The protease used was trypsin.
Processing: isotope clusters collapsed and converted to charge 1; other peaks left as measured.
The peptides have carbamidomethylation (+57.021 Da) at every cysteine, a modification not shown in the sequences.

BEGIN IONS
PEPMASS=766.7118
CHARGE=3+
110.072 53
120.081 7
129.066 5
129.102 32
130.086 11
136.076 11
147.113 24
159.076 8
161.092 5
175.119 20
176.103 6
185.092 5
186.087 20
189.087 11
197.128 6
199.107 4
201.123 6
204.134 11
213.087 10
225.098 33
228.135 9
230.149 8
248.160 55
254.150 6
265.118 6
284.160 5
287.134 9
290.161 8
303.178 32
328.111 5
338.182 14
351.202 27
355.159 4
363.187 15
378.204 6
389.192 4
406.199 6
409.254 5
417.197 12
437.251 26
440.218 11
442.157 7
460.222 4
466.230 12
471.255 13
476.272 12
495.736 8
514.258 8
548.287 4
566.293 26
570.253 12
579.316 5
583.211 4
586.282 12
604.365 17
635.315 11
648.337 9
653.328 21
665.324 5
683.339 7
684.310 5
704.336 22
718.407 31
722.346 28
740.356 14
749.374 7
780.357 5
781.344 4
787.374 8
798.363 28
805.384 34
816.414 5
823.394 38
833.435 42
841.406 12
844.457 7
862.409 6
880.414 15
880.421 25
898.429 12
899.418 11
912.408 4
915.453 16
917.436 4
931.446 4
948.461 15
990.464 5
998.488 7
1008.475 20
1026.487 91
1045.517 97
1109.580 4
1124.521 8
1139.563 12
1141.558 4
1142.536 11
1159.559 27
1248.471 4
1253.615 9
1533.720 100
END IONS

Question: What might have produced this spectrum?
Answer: HSLVESSTGQINPDN[Deamidated]NKIDTK
Probability: 90%
Also possible: HSLVESSTGQINPDNN[Deamidated]KIDTK 10%
The peaks do not settle the modification site.

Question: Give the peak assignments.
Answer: immonium H = 110.072; y1-H2O = 129.102; y1-NH3 = 130.086; y1 = 147.113; internal TG = 159.076; internal ST-CO = 161.092; internal PD-CO = 185.092; internal GQ = 186.087; internal ST = 189.087; internal SL = 201.123; internal PD = 213.087; b2 = 225.098; internal IN = 228.135; y2-H2O = 230.149; y2 = 248.160; internal TGQ = 287.134; internal PDN[Deamidated] = 328.111; b3 = 338.182; y3 = 363.187; a4 = 409.254; b4 = 437.251; internal NPDN[Deamidated] = 442.157; internal N[Deamidated]NKI = 471.255; y4 = 476.272; y9-H2O^2+ = 514.258; b5-H2O = 548.287; b5 = 566.293; internal PDN[Deamidated]NK = 570.253; y5 = 604.365; b6-H2O = 635.315; b6 = 653.328; internal PDN[Deamidated]NKI = 683.339; y6 = 718.407; b7-H2O = 722.346; b7 = 740.356; y7-NH3 = 816.414; y7 = 833.435; b8 = 841.406; b9-H2O = 880.414; b9 = 898.429; y17^2+ = 931.446; y8 = 948.461; a10 = 998.488; b10-H2O = 1008.475; b10 = 1026.487; y9 = 1045.517; b11 = 1139.563; y10-H2O = 1141.558; y10-NH3 = 1142.536; y10 = 1159.559; b12 = 1253.615

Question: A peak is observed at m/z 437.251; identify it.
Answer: m/z 437.251 represents b4, namely the first 4 residues (HSLV), charge 1+.

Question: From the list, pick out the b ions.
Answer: b2, b3, b4, b5, b6, b7, b8, b9, b10, b11 and b12.

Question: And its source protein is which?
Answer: Protein 4.1 homolog isoform X1 (LOC118277426, A0A9R0DGM8, Spodoptera frugiperda), residues 2338 to 2358; it is shared, with other genes numbering 2.